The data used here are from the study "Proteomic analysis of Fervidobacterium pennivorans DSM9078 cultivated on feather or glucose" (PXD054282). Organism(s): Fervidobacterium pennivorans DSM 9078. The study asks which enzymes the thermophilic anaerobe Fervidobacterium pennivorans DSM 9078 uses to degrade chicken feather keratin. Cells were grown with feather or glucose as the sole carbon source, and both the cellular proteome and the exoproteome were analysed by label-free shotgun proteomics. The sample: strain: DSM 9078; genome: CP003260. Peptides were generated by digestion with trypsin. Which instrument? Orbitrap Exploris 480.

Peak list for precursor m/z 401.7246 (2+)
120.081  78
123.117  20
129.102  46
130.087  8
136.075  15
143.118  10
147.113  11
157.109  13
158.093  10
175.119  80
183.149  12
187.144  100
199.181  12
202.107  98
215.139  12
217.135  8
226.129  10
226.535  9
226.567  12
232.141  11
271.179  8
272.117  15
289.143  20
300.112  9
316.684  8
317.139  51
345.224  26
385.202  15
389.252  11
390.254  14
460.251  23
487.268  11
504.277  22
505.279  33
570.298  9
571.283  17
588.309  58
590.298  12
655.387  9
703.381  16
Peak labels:
m/z 175.119: y1+
m/z 232.141: y2+
m/z 345.224: y3+
m/z 460.251: y4+
m/z 588.309: y5+
m/z 215.139: b2+
m/z 157.109: y1-H2O+
m/z 158.093: y1-NH3+
m/z 570.298: y5-H2O+
m/z 571.283: y5-NH3+
m/z 187.144: a2+
Best candidate: TLQDLGR
Conf.: confident
PTMs: none; Error: +0.2 ppm; Matched intensity: 37%; Protein: Chaperonin GroEL (groEL, H9U9J6); Protein's organism: Fervidobacterium pennivorans; Neutral mass: 801.435 Da